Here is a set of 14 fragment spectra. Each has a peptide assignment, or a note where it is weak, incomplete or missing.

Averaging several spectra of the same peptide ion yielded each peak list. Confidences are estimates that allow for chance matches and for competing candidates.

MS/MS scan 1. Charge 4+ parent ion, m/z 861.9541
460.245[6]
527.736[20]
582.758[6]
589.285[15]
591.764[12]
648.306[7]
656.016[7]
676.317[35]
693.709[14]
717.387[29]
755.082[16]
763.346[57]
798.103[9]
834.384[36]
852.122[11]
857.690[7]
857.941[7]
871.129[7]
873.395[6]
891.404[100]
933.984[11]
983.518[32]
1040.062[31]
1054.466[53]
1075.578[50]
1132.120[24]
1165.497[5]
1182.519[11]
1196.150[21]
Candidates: {"ILGVHIMAPNAGEIIHEAVIALQYGASSEDVAR": "90%"}
Labelled peaks:
y4: 460.245
y5: 589.285
y6: 676.317
y7: 763.346
y8: 834.384
y9: 891.404
y10: 1054.466
y10(2+): 527.736
y11: 1182.519
y11(2+): 591.764
y12(2+): 648.306
b18(2+): 933.984
b19(2+): 983.518
b19(3+): 656.016
b20(2+): 1040.062
b20(3+): 693.709
b21(2+): 1075.578
b21(3+): 717.387
b22(2+): 1132.120
b22(3+): 755.082
b23(2+): 1196.150
b24(3+): 852.122
b25(3+): 871.129
y9-18: 873.395
y11-17: 1165.497
y11-18(2+): 582.758
parent-17(4+): 857.690
parent-17(4+) isotope: 857.941

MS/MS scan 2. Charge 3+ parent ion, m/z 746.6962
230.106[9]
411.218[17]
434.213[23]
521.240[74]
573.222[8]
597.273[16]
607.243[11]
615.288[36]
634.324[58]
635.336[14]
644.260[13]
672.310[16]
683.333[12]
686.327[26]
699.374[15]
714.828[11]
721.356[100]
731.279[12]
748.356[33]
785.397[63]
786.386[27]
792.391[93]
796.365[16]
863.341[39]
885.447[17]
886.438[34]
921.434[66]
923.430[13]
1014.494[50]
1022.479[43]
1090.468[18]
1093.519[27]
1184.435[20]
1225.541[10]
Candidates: {"LDISN(+0.98)AAVTQMATEASLSC(+57.02)VR": "99%"}
Labelled peaks:
y3: 434.213
y4: 521.240
y5: 634.324
y6: 721.356
y7: 792.391
y8: 921.434
y9: 1022.479
y10: 1093.519
b6: 615.288
b7: 686.327
b8: 785.397
b9: 886.438
b10: 1014.494
b4-18: 411.218
b6-18: 597.273
int(TQ): 230.106
y5 isotope: 635.336

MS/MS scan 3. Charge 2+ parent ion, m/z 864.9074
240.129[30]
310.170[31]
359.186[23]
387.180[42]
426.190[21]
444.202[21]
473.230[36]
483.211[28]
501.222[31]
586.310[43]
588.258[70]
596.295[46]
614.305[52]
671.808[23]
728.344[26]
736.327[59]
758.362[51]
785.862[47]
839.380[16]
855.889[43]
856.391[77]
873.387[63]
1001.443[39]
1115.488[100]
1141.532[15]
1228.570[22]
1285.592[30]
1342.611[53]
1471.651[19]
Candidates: {"GTVEGGINQDGIDYYK": "99%"}
Labelled peaks:
y2: 310.170
y3: 473.230
y4: 588.258
y6: 758.362
y7: 873.387
y8: 1001.443
y9: 1115.488
y10: 1228.570
y11: 1285.592
y12: 1342.611
y12(2+): 671.808
y13: 1471.651
y13(2+): 736.327
y14(2+): 785.862
b4: 387.180
b5: 444.202
b6: 501.222
b7: 614.305
b8: 728.344
b12: 1141.532
b3-18: 240.129
b5-18: 426.190
b6-18: 483.211
b7-18: 596.295
b9-17: 839.380
a4: 359.186
a7: 586.310
parent-18(2+): 855.889
parent-18(2+) isotope: 856.391

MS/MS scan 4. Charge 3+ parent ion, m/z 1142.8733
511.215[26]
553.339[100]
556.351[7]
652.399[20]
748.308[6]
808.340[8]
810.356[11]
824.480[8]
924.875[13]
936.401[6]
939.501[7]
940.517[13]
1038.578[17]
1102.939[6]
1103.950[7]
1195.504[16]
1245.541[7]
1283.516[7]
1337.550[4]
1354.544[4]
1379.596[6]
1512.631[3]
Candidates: {"HNSATPAEQEAM(+15.99)ASAC(+57.02)GFGGVDALVDATVPPAIR": "90%"}
Labelled peaks:
y5: 553.339
y6: 652.399
y8: 824.480
y9: 939.501
y10: 1038.578
b5: 511.215
b8: 808.340
b9: 936.401
b12: 1283.516
b13: 1354.544
b15: 1512.631
b22(2+): 1102.939
b27(2+): 1337.550
b15-17(2+): 748.308
b28-17(2+): 1379.596

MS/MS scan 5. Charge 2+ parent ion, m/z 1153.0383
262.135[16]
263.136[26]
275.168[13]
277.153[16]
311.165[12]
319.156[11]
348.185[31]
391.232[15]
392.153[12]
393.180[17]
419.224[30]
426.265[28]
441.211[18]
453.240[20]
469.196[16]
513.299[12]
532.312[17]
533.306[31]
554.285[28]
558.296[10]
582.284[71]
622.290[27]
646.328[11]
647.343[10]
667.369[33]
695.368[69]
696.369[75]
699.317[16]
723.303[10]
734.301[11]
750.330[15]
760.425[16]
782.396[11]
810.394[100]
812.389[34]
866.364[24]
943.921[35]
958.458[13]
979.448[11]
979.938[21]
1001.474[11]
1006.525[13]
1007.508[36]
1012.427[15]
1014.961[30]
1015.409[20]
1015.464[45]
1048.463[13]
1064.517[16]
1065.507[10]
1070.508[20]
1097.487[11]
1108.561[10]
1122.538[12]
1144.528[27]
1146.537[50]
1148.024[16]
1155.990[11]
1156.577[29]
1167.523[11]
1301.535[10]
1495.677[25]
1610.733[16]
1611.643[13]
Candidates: {"IYAAYIDPVTN(+0.98)AFDQTQMDK": "90%", "IYAAYIDPVTNAFDQ(+0.98)TQMDK": "5%"}
Labelled peaks for the leading candidate:
y2: 262.135
y3: 393.180
y5: 622.290
y6: 750.330
y8: 1012.427
y13: 1495.677
y14: 1610.733
y16(2+): 943.921
y17(2+): 979.448
y18(2+): 1014.961
b2: 277.153
b3: 348.185
b4: 419.224
b5: 582.284
b6: 695.368
b7: 810.394
b9: 1006.525
a4: 391.232
a5: 554.285
a6: 667.369
a7: 782.396
parent-17(2+): 1144.528
y17(2+) isotope: 979.938
y18(2+) isotope: 1015.464

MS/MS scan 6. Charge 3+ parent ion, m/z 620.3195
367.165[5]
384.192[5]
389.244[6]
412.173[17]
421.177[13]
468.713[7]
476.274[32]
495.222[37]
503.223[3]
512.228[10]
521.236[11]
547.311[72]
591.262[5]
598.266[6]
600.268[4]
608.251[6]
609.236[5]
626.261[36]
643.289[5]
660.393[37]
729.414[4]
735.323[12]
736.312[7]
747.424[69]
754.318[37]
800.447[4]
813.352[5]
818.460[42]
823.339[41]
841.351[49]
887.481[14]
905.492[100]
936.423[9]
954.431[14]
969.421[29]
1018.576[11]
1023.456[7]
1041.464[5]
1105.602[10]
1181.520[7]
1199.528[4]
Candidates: {"HTQQMQSISASLASLTR": "99%"}
Labelled peaks:
y3: 389.244
y4: 476.274
y5: 547.311
y6: 660.393
y7: 747.424
y8: 818.460
y9: 905.492
y10: 1018.576
y11: 1105.602
b3: 367.165
b4: 495.222
b5: 626.261
b6: 754.318
b7: 841.351
b7(2+): 421.177
b8: 954.431
b9: 1041.464
b9(2+): 521.236
b11: 1199.528
b11(2+): 600.268
y7-18: 729.414
y8-18: 800.447
y9-18: 887.481
b5-18: 608.251
b5-17: 609.236
b6-18: 736.312
b7-18: 823.339
b7-18(2+): 412.173
b8-18: 936.423
b8-18(2+): 468.713
b9-18: 1023.456
b9-18(2+): 512.228
b11-18: 1181.520
b11-18(2+): 591.262
a5: 598.266
a7: 813.352

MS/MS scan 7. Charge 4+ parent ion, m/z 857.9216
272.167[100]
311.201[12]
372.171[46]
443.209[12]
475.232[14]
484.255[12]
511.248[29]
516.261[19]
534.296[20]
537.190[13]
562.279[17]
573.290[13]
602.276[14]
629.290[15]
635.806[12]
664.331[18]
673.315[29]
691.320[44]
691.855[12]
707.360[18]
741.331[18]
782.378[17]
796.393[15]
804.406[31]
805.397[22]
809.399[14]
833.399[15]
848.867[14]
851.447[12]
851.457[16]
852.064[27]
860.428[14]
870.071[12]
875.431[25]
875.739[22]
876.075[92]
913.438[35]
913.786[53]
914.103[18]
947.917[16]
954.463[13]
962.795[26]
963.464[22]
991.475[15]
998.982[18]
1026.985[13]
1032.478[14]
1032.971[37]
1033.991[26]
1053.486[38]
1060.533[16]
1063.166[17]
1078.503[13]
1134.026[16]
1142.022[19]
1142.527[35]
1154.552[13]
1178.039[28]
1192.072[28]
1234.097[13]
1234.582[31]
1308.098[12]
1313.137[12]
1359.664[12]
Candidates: {"LEEATFLAGDN(+0.98)FTIADLSHLPYADHLVSDPR": "90%"}
Labelled peaks:
y2: 272.167
y5: 573.290
y12(2+): 691.855
y15(2+): 860.428
y19(2+): 1060.533
y19(3+): 707.360
y23(3+): 852.064
y24(2+): 1313.137
y24(3+): 875.739
y25(3+): 913.438
b3: 372.171
b4: 443.209
b6: 691.320
b7: 804.406
b8: 875.431
y7-18: 805.397
y9-18: 991.475
y10-18: 1154.552
y15-18(2+): 851.447
b6-18: 673.315
y25(3+) isotope: 913.786

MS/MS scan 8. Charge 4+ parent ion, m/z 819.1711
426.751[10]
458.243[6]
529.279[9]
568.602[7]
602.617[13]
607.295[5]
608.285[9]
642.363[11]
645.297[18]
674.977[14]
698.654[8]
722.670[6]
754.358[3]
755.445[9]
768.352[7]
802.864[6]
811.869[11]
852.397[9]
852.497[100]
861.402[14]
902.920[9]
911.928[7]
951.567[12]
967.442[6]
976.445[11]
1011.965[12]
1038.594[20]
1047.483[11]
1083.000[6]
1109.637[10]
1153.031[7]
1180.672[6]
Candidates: {"HPAMGLFLSHSGWNSVTEAAAASVPLLAWPR": "99%"}
Labelled peaks:
y3: 458.243
y4: 529.279
y5: 642.363
y6: 755.445
y7: 852.497
y7(2+): 426.751
y8: 951.567
y9: 1038.594
y10: 1109.637
y11: 1180.672
b6: 607.295
b7: 754.358
b14(2+): 768.352
b15(2+): 811.869
b16(2+): 861.402
b17(2+): 911.928
b17(3+): 608.285
b18(2+): 976.445
b19(2+): 1011.965
b19(3+): 674.977
b20(2+): 1047.483
b20(3+): 698.654
b21(2+): 1083.000
b15-18(2+): 802.864
b16-18(2+): 852.397
b17-18(2+): 902.920
b18-18(2+): 967.442
b23-18(2+): 1153.031

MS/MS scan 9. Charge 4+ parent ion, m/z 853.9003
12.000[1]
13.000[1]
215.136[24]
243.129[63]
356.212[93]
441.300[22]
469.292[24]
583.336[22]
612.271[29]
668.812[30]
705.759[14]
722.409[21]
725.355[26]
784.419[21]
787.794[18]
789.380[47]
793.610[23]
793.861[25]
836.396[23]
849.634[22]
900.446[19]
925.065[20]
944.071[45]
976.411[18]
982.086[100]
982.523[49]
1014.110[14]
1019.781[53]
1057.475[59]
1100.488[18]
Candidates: {"LELINGGMC(+57.02)MHDEAAVHYIDMIDQTTLGHK": "90%"}
Labelled peaks:
y7: 784.419
y14(2+): 836.396
y24(3+): 925.065
y25(3+): 944.071
y26(3+): 982.086
y27(3+): 1019.781
y28(3+): 1057.475
y29(3+): 1100.488
b2: 243.129
b3: 356.212
b4: 469.292
b5: 583.336
a2: 215.136
a4: 441.300
parent-17(4+): 849.634

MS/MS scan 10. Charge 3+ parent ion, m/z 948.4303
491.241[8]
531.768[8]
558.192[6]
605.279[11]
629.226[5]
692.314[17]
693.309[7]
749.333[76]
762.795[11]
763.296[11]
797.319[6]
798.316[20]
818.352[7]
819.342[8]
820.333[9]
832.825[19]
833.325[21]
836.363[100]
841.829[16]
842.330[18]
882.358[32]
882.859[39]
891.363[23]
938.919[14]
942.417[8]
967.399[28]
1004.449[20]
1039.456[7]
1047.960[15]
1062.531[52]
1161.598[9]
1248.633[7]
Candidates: {"IFFHDC(+57.02)FPQGC(+57.02)DASVLLSGSNSEQK": "90%"}
Labelled peaks:
y4: 491.241
y5: 605.279
y6: 692.314
y7: 749.333
y8: 836.363
y10: 1062.531
y10(2+): 531.768
y11: 1161.598
y12: 1248.633
y18(2+): 938.919
b6: 820.333
b7: 967.399
b12(2+): 762.795
b13(2+): 798.316
b14(2+): 841.829
b15(2+): 891.363
b17(2+): 1004.449
b18(2+): 1047.960
y8-18: 818.352
y8-17: 819.342
b14-18(2+): 832.825
b14-17(2+): 833.325
b15-18(2+): 882.358
b15-17(2+): 882.859
b18-17(2+): 1039.456
parent-18(3+): 942.417
int(PQGC(+57.02)D): 558.192
int(PQGC(+57.02)DA): 629.226
y6 isotope: 693.309
b12(2+) isotope: 763.296
b14(2+) isotope: 842.330

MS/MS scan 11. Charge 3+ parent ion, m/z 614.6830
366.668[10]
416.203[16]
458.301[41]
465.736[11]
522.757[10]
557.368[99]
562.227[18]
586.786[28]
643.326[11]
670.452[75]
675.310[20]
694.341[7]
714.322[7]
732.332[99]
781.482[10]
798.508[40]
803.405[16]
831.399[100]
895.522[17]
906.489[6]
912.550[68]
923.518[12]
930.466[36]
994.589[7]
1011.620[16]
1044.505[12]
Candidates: {"HHESALGVVNQLVAVLR": "99%"}
Labelled peaks:
y4: 458.301
y5: 557.368
y6: 670.452
y7: 798.508
y8: 912.550
y9: 1011.620
b5: 562.227
b6: 675.310
b7: 732.332
b7(2+): 366.668
b8: 831.399
b8(2+): 416.203
b9: 930.466
b9(2+): 465.736
b10: 1044.505
b10(2+): 522.757
b11(2+): 586.786
b12(2+): 643.326
y7-17: 781.482
y8-17: 895.522
y9-17: 994.589
b7-18: 714.322
a8: 803.405

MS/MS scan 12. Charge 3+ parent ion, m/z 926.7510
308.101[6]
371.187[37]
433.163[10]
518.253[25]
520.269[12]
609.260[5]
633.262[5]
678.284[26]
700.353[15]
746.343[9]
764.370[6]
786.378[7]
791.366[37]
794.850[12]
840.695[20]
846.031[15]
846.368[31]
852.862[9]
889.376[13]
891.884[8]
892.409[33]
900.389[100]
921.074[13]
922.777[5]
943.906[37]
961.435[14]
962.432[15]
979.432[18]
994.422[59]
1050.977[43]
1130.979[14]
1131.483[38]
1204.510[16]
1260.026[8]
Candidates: {"IEQFC(+57.02)ITSPN(+0.98)GNDSWEIHEEMLK": "50%", "IEQFC(+57.02)ITSPNGN(+0.98)DSWEIHEEMLK": "40%"}
Labelled peaks for the leading candidate:
y4: 520.269
y6: 786.378
y15(2+): 900.389
y16(2+): 943.906
y17(2+): 994.422
y18(2+): 1050.977
y19(2+): 1130.979
y20(2+): 1204.510
y21(3+): 846.031
b3: 371.187
b4: 518.253
b5: 678.284
b6: 791.366
b7: 892.409
b8: 979.432
b21(2+): 1260.026
y15-17(2+): 891.884
b8-18: 961.435
b8-17: 962.432
parent-17(3+): 921.074
int(FC(+57.02)): 308.101
y21(3+) isotope: 846.368

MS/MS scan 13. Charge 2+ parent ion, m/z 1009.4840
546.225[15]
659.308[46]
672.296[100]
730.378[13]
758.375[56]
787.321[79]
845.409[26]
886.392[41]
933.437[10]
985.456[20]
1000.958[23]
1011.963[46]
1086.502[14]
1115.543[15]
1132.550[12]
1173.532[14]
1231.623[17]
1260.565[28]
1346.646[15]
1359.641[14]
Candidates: {"GVTC(+57.02)QLVSSTVVDPNN(+0.98)GNR": "70%", "GVTC(+57.02)QLVSSTVVDPNNGN(+0.98)R": "15%", "GVTC(+57.02)QLVSSTVVDPN(+0.98)NGNR": "15%"}
Labelled peaks for the leading candidate:
y6: 672.296
y7: 787.321
y8: 886.392
y9: 985.456
y10: 1086.502
y11: 1173.532
y12: 1260.565
y13: 1359.641
b5: 546.225
b6: 659.308
b7: 758.375
b8: 845.409
b11: 1132.550
b12: 1231.623
b13: 1346.646
a7: 730.378
parent-17(2+): 1000.958

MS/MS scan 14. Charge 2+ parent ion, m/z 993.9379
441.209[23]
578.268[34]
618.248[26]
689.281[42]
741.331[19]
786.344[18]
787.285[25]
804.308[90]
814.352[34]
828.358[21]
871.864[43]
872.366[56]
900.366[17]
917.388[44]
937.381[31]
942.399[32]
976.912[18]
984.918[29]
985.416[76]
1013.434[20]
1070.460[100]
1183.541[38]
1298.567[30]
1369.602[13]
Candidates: {"IMDGSNADIGANSYHMYK": "99%"}
Labelled peaks:
y3: 441.209
y4: 578.268
y5: 741.331
y6: 828.358
y7: 942.399
y8: 1013.434
y9: 1070.460
y10: 1183.541
y11: 1298.567
y12: 1369.602
y15(2+): 814.352
y16(2+): 871.864
y17(2+): 937.381
b6: 618.248
b7: 689.281
b8: 804.308
b9: 917.388
b8-17: 787.285
b9-17: 900.366
parent-18(2+): 984.918
parent-17(2+): 985.416
y16(2+) isotope: 872.366

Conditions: This one is from Zea mays. MS/MS fragmentation: CID.